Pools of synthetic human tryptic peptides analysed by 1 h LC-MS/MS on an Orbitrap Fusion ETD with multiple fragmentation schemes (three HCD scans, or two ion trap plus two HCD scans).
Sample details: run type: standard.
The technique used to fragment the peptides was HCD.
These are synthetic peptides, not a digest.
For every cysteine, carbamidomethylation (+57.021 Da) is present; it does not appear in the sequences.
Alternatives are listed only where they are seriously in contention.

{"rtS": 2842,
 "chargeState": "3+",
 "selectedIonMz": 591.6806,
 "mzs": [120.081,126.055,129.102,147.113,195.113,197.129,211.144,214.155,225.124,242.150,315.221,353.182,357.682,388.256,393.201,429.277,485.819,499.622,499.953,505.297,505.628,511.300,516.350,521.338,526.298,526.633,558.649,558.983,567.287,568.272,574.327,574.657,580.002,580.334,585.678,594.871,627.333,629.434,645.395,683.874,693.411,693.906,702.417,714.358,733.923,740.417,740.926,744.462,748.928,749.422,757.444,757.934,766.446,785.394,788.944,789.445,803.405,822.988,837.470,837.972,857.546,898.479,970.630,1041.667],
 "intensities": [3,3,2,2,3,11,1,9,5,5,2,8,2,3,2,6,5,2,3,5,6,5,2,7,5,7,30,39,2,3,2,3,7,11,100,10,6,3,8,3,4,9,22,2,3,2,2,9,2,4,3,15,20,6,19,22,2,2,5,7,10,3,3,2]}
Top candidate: QIQNTFAILDLKLQK (very strong, 99%)
Modifications: none
Calculated monoisotopic mass: 1772.0196 Da
Error: +0.2 ppm
Backbone bonds with an ion: 13 of 14
Fragment ions: {"120.081": "Imm-F", "129.102": "y1-H2O", "147.113": "y1", "214.155": "a2", "225.124": "b2-NH3", "242.150": "b2", "315.221": "y5(2+)", "353.182": "b3-NH3", "388.256": "y3", "429.277": "y7(2+)", "485.819": "y8(2+)", "511.300": "y13(3+)", "516.350": "y4", "521.338": "y9(2+)", "567.287": "b5-H2O", "568.272": "b5-NH3", "585.678": "precursor-H2O(3+)", "594.871": "y10(2+)", "629.434": "y5", "645.395": "y11(2+)", "693.411": "y12-H2O(2+)", "693.906": "y12-NH3(2+)", "702.417": "y12(2+)", "714.358": "b6-H2O", "740.926": "b13-H2O(2+)", "744.462": "y6", "757.444": "y13-H2O(2+)", "757.934": "y13-NH3(2+)", "766.446": "y13(2+)", "785.394": "b7-H2O", "803.405": "b7", "822.988": "y14(2+)", "857.546": "y7", "898.479": "b8-H2O", "970.630": "y8", "1041.667": "y9"}